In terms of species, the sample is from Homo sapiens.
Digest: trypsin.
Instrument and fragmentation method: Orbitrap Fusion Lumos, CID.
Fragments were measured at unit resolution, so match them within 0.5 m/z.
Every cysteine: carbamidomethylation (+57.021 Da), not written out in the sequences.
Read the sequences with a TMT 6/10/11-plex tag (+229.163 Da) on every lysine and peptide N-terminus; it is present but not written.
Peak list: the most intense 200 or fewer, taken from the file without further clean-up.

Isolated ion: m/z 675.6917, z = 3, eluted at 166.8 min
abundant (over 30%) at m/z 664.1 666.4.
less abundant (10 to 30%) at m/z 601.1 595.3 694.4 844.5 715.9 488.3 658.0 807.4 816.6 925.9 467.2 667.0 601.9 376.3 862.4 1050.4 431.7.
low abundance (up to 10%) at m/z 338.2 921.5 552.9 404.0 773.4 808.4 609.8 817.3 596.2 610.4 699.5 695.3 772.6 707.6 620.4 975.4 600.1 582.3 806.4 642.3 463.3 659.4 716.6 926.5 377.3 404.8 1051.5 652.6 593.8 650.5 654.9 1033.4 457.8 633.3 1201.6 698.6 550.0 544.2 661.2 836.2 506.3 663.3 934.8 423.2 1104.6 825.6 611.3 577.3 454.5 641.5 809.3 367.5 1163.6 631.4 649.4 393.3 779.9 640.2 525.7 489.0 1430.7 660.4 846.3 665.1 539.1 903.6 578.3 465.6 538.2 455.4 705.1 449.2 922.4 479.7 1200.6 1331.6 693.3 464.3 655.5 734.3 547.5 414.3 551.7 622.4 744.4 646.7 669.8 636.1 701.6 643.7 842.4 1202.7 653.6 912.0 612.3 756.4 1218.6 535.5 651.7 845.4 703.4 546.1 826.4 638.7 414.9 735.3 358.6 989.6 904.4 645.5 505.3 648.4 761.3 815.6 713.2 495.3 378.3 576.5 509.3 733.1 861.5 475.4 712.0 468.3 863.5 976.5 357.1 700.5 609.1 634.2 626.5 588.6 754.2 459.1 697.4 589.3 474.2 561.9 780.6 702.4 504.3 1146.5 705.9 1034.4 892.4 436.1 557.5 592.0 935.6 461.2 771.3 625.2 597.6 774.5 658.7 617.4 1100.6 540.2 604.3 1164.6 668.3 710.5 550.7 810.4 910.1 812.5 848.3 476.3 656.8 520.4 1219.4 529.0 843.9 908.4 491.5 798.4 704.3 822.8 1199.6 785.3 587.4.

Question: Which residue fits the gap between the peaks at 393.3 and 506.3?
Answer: It works out to 113.0, which fits leucine or isoleucine (L/I) (residue mass 113.1).

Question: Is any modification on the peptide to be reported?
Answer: None to report.

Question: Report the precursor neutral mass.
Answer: The m/z less the proton mass (1.00728), all multiplied by 3, is 2024.053 Da.

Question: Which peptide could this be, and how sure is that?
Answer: YINNQLENLVQEYR
Conf.: 99%
Lower-ranked matches: n/a

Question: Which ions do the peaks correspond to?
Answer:
338.2 y2 +YR
467.2 y3 +E
595.3 y4 +Q
694.4 y5 +V
807.4 y6 +L
921.5 y7 +N
1050.4 y8 +E
1163.6 y9 +L
582.3 y9++
393.3 b1 +Y
506.3 b2 +I
620.4 b3 +N
862.4 b5 +NQ
431.7 b5++
1104.6 b7 +LE
552.9 b7++
609.8 b8++ +N
666.4 b9++ +L
1430.7 b10 +V
715.9 b10++
844.5 b12++ +QE
925.9 b13++ +Y
449.2 y3-H2O
488.3 b2-H2O
468.3 y3 M+1
596.2 y4 M+1
695.3 y5 M+1
808.4 y6 M+1
863.5 b5 M+1
922.4 y7 M+1
1051.5 y8 M+1
1164.6 y9 M+1

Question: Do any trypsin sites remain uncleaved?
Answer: None.

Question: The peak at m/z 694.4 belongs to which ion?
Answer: What appears at m/z 694.4 is y5, namely the last 5 residues (VQEYR), charge 1+.